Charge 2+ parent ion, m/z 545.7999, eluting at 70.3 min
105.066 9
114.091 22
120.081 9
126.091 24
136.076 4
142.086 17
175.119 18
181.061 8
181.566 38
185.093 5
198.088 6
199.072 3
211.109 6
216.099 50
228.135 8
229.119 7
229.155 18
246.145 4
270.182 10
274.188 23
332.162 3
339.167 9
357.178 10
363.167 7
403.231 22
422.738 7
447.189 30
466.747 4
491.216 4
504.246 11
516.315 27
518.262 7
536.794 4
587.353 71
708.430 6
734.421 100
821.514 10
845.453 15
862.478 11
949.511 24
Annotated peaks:
| m/z | ion |
|---|---|
| 175.119 | y1 |
| 274.188 | y2 |
| 403.231 | y3 |
| 516.315 | y4 |
| 587.353 | y5 |
| 734.421 | y6 |
| 862.478 | y7 |
| 949.511 | y8 |
| 142.086 | b1 |
| 229.119 | b2 |
| 357.178 | b3 |
| 504.246 | b4 |
| 845.453 | y7-NH3 |
| 422.738 | y7-H2O^2 |
| 466.747 | y8-NH3^2 |
| 211.109 | b2-H2O |
| 339.167 | b3-H2O |
| 114.091 | a1 |
| 536.794 | prec-H2O^2 |
| 198.088 | int. SQ-H2O |
| 216.099 | int. SQ |
| 363.167 | int. SQF |
| 120.081 | imm. F |
Match: (+42.01)-VSQFAIEVR
Assignment confidence: 0.99
Modifications: acetylation on the N-terminus
Elemental formula: C49H79N13O15
Calculated mass: 1089.5819 Da
Precursor mass error: +3.1 ppm
Intensity explained: 71%
Bond coverage: 8 of 8
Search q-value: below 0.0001
Protein: CCR4-associated factor 16 (CAF16, P43569)
Stretches of unproven order: none

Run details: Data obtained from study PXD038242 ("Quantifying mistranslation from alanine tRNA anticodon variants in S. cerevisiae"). The sample was sourced from Saccharomyces cerevisiae. Sample details: material: cells; medium: medium lacking leucine and uracil. Protease: trypsin. Instrument used: Orbitrap Eclipse. Fragmentation used: HCD.